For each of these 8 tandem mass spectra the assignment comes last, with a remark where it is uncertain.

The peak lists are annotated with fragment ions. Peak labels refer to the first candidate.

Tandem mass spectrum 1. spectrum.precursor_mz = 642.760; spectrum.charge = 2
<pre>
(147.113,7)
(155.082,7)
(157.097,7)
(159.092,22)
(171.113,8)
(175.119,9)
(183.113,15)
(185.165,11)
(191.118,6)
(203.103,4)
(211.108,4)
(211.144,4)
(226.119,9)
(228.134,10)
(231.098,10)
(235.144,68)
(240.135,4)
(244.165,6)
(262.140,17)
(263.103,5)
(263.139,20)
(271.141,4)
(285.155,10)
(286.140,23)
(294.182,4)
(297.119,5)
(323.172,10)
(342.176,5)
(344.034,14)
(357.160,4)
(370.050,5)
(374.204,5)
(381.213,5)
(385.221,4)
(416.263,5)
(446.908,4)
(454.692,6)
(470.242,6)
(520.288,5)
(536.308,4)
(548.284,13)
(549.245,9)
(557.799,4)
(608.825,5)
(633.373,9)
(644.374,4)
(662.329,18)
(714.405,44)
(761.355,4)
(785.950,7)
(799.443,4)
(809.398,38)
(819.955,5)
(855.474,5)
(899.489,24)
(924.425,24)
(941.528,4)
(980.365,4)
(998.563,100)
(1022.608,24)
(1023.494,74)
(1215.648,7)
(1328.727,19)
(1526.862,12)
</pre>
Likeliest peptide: unidentified

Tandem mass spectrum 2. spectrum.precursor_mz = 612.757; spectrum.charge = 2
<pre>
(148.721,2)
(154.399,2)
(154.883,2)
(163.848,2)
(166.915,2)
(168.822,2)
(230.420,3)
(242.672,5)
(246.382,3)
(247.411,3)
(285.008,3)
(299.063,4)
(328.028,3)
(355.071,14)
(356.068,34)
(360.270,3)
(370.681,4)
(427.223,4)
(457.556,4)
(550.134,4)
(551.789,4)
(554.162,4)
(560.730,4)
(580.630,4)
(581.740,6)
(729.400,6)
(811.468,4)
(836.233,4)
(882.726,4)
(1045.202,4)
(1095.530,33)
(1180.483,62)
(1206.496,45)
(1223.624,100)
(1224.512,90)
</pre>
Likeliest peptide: no reliable match

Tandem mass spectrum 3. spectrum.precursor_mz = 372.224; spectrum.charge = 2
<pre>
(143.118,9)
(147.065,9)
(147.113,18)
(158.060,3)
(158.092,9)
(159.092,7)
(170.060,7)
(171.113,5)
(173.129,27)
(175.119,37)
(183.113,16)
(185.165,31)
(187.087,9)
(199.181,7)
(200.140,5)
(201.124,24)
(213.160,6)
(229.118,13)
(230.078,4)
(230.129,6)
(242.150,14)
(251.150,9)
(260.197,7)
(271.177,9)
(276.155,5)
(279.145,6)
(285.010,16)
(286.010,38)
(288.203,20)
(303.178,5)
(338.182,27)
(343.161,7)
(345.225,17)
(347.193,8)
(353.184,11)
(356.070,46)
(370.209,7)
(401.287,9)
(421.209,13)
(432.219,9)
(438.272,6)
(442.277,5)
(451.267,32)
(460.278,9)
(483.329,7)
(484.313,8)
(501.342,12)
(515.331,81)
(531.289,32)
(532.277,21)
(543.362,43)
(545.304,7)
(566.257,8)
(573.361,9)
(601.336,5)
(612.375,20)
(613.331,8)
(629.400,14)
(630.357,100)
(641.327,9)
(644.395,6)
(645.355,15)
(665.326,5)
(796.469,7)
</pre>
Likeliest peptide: no reliable match

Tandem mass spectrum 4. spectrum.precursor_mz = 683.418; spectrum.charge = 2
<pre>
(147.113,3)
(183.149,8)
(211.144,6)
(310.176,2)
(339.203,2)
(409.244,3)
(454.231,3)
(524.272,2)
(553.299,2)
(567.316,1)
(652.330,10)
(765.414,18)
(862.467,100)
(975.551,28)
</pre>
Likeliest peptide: no confident match

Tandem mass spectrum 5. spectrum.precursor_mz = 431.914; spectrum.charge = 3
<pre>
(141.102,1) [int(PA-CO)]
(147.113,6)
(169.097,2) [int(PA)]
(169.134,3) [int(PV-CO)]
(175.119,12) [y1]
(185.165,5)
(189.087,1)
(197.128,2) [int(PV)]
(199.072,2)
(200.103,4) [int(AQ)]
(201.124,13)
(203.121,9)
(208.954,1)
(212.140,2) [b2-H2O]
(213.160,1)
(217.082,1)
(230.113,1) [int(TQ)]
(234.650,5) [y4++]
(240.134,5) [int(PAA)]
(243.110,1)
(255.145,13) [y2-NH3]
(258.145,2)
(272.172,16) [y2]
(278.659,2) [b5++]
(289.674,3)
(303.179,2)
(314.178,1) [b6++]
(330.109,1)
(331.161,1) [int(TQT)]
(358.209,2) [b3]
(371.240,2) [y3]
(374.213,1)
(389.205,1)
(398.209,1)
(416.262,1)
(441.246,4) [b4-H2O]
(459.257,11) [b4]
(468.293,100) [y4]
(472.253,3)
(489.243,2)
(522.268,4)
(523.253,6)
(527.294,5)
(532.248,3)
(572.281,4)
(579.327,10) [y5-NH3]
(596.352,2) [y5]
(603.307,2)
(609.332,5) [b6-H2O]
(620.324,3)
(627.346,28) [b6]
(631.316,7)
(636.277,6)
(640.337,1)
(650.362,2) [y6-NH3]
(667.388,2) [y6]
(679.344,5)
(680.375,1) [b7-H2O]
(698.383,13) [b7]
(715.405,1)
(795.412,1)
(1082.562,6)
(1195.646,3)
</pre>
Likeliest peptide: KTQTPAAQPVPR
Match confidence: 90%

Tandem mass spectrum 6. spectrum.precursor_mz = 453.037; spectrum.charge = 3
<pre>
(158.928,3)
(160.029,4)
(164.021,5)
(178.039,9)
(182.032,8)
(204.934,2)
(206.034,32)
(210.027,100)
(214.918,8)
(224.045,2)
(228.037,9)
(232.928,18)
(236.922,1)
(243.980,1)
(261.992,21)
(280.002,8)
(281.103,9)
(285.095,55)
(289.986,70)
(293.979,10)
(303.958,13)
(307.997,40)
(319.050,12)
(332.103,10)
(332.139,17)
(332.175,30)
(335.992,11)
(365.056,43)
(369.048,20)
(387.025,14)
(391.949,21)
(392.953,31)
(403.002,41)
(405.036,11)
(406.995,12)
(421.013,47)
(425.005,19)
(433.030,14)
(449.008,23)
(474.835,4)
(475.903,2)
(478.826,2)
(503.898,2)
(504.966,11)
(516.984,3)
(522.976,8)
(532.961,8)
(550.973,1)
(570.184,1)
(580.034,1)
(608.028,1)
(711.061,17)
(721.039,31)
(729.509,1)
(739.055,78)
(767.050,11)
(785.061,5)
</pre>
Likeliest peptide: no peptide assigned

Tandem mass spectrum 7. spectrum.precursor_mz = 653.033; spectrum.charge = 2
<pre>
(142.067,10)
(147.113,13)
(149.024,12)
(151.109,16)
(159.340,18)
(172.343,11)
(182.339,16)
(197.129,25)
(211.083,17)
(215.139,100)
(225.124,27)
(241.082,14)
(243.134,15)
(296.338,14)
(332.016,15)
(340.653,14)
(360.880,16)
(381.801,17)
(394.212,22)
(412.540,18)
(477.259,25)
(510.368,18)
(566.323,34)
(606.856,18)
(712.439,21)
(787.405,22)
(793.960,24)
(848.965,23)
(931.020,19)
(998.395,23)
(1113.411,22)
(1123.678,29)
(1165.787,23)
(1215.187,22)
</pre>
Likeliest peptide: no confident match

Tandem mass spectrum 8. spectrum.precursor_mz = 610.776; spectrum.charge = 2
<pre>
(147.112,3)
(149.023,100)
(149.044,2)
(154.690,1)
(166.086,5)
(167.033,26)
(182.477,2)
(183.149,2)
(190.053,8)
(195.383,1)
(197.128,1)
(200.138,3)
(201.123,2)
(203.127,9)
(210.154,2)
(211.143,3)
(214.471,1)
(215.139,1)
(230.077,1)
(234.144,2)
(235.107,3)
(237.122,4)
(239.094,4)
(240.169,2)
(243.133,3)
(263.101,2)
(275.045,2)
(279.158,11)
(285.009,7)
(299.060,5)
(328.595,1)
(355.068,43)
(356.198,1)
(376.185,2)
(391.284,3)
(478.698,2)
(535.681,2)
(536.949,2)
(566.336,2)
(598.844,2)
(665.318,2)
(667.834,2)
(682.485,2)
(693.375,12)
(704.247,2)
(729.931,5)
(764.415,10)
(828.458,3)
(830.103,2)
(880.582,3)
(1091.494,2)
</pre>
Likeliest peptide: no reliable match

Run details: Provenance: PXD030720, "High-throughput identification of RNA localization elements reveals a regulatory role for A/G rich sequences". Species sampled: Mus musculus. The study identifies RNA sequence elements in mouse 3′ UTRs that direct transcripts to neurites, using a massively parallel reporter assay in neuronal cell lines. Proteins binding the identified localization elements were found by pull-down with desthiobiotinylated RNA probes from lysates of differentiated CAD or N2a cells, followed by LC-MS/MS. Digested with trypsin. Which instrument? Q Exactive HF. Fragment m/z values are singly charged equivalents where a charge could be assigned, and as recorded otherwise.